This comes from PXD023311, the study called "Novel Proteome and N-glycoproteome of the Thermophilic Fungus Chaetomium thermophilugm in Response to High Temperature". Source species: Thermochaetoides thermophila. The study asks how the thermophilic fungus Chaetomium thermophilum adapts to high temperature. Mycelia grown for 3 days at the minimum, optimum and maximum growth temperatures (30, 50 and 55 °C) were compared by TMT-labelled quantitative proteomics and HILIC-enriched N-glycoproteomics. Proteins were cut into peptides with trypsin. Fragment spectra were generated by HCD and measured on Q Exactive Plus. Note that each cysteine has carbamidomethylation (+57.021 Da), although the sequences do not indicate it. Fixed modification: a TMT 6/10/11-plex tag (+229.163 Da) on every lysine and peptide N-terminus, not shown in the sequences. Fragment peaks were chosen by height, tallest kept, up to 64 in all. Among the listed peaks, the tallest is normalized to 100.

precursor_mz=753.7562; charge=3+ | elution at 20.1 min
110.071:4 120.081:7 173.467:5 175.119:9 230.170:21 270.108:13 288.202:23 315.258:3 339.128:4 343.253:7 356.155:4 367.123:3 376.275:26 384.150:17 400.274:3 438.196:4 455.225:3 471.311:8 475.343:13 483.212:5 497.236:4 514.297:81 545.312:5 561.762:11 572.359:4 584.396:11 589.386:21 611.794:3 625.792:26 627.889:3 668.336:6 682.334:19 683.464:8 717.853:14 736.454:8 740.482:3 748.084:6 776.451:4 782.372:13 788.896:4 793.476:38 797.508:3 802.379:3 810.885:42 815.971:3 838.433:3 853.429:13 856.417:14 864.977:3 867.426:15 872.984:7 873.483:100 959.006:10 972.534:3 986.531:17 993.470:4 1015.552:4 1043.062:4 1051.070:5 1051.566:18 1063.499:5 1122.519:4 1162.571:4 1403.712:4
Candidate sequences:
#1 LGAIVGGQTSCKDPEIR 0.99
Molecular formula: C91[13C]8H169N25[15N]2O30S
Calculated mass: 2258.2458 Da
Error: +0.4 ppm
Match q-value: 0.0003
Protein: Prephenate dehydrogenase [NADP(+)] (CTHT_0027030, G0S6V7)
Position in protein: 114-130
Species: Chaetomium thermophilum
Measured neutral mass: 2258.247 Da
Residues whose order the peaks leave open: Q8-K12, P14-E15
Ions assigned: {"873.483": "b13^2", "514.297": "y4", "288.202": "y2", "230.170": "cleaved tag", "986.531": "b15^2", "584.396": "b4", "959.006": "y16^2", "175.119": "y1", "471.311": "b3", "683.464": "b5", "343.253": "b1", "748.084": "prec-17^3", "788.896": "y12^2", "315.258": "a1", "838.433": "y13^2", "815.971": "b12^2", "740.482": "b6", "797.508": "b7", "400.274": "b2", "864.977": "b13-17^2"}